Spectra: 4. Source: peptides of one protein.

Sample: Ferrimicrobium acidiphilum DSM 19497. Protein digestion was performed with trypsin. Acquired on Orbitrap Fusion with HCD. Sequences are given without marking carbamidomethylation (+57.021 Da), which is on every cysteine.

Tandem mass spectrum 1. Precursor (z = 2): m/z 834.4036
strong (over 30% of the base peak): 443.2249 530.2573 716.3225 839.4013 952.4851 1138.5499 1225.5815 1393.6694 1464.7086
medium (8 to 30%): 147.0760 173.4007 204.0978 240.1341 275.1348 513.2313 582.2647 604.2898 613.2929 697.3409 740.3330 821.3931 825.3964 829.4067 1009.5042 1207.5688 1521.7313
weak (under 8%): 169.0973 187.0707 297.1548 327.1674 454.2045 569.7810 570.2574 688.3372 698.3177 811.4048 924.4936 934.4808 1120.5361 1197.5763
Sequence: HASASQGTVIGESPAAGQ, probability 99%
Peak labels: [(147.0760, "y1"), (204.0978, "y2"), (275.1348, "y3"), (443.2249, "y5"), (530.2573, "y6"), (716.3225, "y8"), (829.4067, "y9"), (454.2045, "b5"), (582.2647, "b6"), (740.3330, "b8"), (839.4013, "b9"), (952.4851, "b10"), (1009.5042, "b11"), (1138.5499, "b12"), (569.7810, "b12(2+)"), (1225.5815, "b13"), (613.2929, "b13(2+)"), (1393.6694, "b15"), (697.3409, "b15(2+)"), (1464.7086, "b16"), (1521.7313, "b17"), (187.0707, "y2-NH3"), (513.2313, "y6-NH3"), (698.3177, "y8-H2O"), (1197.5763, "y13-NH3"), (821.3931, "b9-H2O"), (934.4808, "b10-H2O"), (1120.5361, "b12-H2O"), (1207.5688, "b13-H2O"), (604.2898, "b13-H2O(2+)"), (688.3372, "b15-H2O(2+)"), (811.4048, "a9"), (924.4936, "a10"), (825.3964, "parent-H2O(2+)"), (169.0973, "int PA"), (240.1341, "int PAA"), (297.1548, "int PAAG"), (327.1674, "int SPAA")]

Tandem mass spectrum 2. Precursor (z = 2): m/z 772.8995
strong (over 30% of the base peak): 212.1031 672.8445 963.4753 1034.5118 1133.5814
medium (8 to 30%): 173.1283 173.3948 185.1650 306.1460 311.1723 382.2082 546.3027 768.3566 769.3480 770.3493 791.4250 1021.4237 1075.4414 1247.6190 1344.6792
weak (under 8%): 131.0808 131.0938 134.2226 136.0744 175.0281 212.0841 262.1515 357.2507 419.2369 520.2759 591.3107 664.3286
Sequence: TVPNVAGDSLATASNK, probability 99%
Peak labels: [(520.2759, "y5"), (591.3107, "y6"), (791.4250, "y8"), (963.4753, "y10"), (1034.5118, "y11"), (1133.5814, "y12"), (1247.6190, "y13"), (1344.6792, "y14"), (672.8445, "y14(2+)"), (664.3286, "y14-NH3(2+)"), (173.1283, "a2"), (212.1031, "int PN"), (311.1723, "int VPN"), (382.2082, "int PNVA")]

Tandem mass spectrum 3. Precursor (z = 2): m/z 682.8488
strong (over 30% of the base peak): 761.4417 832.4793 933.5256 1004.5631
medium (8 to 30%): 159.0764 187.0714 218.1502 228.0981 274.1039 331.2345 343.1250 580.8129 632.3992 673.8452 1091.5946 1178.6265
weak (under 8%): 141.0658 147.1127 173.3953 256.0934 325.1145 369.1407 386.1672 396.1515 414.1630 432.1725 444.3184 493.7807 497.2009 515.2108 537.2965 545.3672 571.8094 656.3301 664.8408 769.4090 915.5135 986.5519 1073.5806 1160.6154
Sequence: GQ(+0.98)SSATAESTLLAK, probability 95%
Peak labels: [(147.1127, "y1"), (218.1502, "y2"), (331.2345, "y3"), (444.3184, "y4"), (545.3672, "y5"), (632.3992, "y6"), (761.4417, "y7"), (832.4793, "y8"), (933.5256, "y9"), (1004.5631, "y10"), (1091.5946, "y11"), (1178.6265, "y12"), (187.0714, "b2"), (274.1039, "b3"), (432.1725, "b5"), (915.5135, "y9-H2O"), (986.5519, "y10-H2O"), (493.7807, "y10-H2O(2+)"), (1073.5806, "y11-H2O"), (537.2965, "y11-H2O(2+)"), (1160.6154, "y12-H2O"), (580.8129, "y12-H2O(2+)"), (256.0934, "b3-H2O"), (343.1250, "b4-H2O"), (414.1630, "b5-H2O"), (515.2108, "b6-H2O"), (159.0764, "a2"), (673.8452, "parent-H2O(2+)")]

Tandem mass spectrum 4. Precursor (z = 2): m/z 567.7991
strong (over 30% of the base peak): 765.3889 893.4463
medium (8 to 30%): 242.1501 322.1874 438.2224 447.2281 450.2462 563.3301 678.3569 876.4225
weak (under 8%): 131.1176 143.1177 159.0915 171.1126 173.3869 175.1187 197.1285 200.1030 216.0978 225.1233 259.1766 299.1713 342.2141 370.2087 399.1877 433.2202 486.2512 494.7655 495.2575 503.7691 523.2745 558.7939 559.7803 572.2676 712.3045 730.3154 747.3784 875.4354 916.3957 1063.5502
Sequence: AGLQSN(+0.98)IQFR, probability 99%
Peak labels: [(175.1187, "y1"), (322.1874, "y2"), (450.2462, "y3"), (563.3301, "y4"), (678.3569, "y5"), (765.3889, "y6"), (893.4463, "y7"), (447.2281, "y7(2+)"), (503.7691, "y8(2+)"), (1063.5502, "y9"), (242.1501, "b3"), (370.2087, "b4"), (572.2676, "b6"), (433.2202, "y3-NH3"), (747.3784, "y6-H2O"), (875.4354, "y7-H2O"), (876.4225, "y7-NH3"), (438.2224, "y7-H2O(2+)"), (494.7655, "y8-H2O(2+)"), (495.2575, "y8-NH3(2+)"), (523.2745, "y9-H2O(2+)"), (342.2141, "a4"), (558.7939, "parent-H2O(2+)"), (143.1177, "int GL-CO"), (171.1126, "int GL"), (216.0978, "int QS"), (299.1713, "int GLQ")]

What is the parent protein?
non-specific serine/threonine protein kinase (pknB1, A0A0D8FTE6).

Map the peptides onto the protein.
AGLQSNIQFR (393-402), GQSSATAESTLLAK (446-459), HASASQGTVIGESPAAGQ (469-486), TVPNVAGDSLATASNK (506-521).

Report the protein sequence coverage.
58/660 residues (9%).